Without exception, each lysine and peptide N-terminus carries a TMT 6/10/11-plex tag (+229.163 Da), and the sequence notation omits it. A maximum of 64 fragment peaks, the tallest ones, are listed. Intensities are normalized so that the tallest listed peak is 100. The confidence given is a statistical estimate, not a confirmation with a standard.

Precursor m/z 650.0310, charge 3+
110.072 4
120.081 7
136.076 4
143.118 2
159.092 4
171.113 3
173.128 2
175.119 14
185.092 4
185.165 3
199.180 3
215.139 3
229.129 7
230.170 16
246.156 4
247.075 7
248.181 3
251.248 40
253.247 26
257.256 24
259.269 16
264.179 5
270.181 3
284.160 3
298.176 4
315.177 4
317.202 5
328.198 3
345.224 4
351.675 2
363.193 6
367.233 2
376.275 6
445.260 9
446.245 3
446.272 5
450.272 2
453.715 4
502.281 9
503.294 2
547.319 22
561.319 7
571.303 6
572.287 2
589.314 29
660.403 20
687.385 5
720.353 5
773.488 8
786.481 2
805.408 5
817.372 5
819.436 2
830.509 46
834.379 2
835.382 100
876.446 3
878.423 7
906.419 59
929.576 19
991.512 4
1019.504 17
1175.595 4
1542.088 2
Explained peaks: 143.118 GL-CO internal, 171.113 GL internal, 175.119 y1+, 215.139 IT internal, 229.129 y2-NH3+, 230.170 intact tag, 246.156 y2+, 247.075 MD internal, 270.181 LVG internal, 317.202 b1+, 328.198 y3-NH3+, 345.224 y3+, 445.260 b2+, 446.272 y4+, 502.281 b3+, 547.319 y5+, 561.319 a4+, 571.303 b4-H2O+, 572.287 b4-NH3+, 589.314 b4+, 660.403 y6+, 720.353 b5+, 773.488 y7+, 817.372 b6-H2O+, 830.509 y8+, 835.382 b6+, 878.423 a7+, 906.419 b7+, 929.576 y9+, 991.512 a8+, 1019.504 b8+, 1175.595 b10+
Suggested sequence: SQGSMDALVGLITTVAR
Conf.: 0.99
Molecular formula: C80[13C]4H147N22[15N]O27S
Precursor error: +2.5 ppm
Bonds covered: 16 of 16
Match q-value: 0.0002
From protein: Signal recognition particle subunit SRP72 (KIW84_072006, A0A9D4VM97)
Species: Pisum sativum
Observed mass: 1947.071 Da
Order taken from the database: none

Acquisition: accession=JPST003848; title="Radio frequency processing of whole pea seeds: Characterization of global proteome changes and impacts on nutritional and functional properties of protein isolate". Biological source: Lathyrus oleraceus subsp. oleraceus. Sample conditions: material: seed protein isolate. Digestion was done with trypsin. Source instrument: Q Exactive.